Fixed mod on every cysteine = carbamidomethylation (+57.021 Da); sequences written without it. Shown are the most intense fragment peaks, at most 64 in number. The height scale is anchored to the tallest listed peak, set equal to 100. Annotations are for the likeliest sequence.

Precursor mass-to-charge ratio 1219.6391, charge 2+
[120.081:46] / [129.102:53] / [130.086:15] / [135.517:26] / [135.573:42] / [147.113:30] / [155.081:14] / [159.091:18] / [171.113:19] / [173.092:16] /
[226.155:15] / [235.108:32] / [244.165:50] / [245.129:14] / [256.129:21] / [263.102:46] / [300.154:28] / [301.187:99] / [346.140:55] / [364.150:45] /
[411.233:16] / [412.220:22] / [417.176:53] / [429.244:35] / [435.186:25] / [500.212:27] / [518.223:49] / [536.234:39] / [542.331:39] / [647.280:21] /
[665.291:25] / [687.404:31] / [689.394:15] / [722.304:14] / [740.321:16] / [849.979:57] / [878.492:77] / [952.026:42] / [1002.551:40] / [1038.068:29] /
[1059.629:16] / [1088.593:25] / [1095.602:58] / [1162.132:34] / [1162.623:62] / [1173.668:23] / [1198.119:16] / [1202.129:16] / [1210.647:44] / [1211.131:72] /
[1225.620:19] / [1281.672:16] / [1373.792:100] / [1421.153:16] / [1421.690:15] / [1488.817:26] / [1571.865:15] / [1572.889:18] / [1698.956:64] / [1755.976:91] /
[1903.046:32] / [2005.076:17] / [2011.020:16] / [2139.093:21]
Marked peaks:
120.08  Imm-F
129.10  y1-H2O
130.09  y1-NH3
147.11  y1
155.08  internal-GP
173.09  internal-TA
226.16  y2-H2O
235.11  a2
244.17  y2
263.10  b2
301.19  y3
346.14  b3-H2O
364.15  b3
411.23  y4-H2O
412.22  y4-NH3
417.18  b4-H2O
429.24  y4
435.19  b4
518.22  b5-H2O
536.23  b5
542.33  y5
665.29  b6-H2O
687.40  y12²⁺
689.39  y6
740.32  b7
849.98  y15²⁺
878.49  y16²⁺
952.03  y17²⁺
1002.55  y18²⁺
1038.07  y19²⁺
1059.63  y9
1088.59  y20²⁺
1162.13  y21²⁺
1162.62  y21²⁺ isotope
1173.67  y10
1211.13  p-NH3²⁺
1373.79  y12
1488.82  y13
1698.96  y15
1755.98  y16
1903.05  y17
Proposed peptide: DFTATFGPLDSLNTRLFLQGPK
Match confidence: 99%
Modified residues: none
Chemical formula: C112H172N28O33
Theoretical neutral mass: 2437.2642 Da
Precursor mass error: -0.2 ppm
Share of listed intensity explained: 76%
Cleavages seen: 17 of 21
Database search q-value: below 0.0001
Protein match: Pyruvate carboxylase, mitochondrial (PC, P11498)
Residues the ladder does not order: P8-L9, S11-L12, T14-L16

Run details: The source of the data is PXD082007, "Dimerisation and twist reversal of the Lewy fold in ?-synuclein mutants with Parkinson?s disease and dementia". The sample was sourced from Homo sapiens. Cleavage enzyme: trypsin. Ion dissociation was performed by HCD.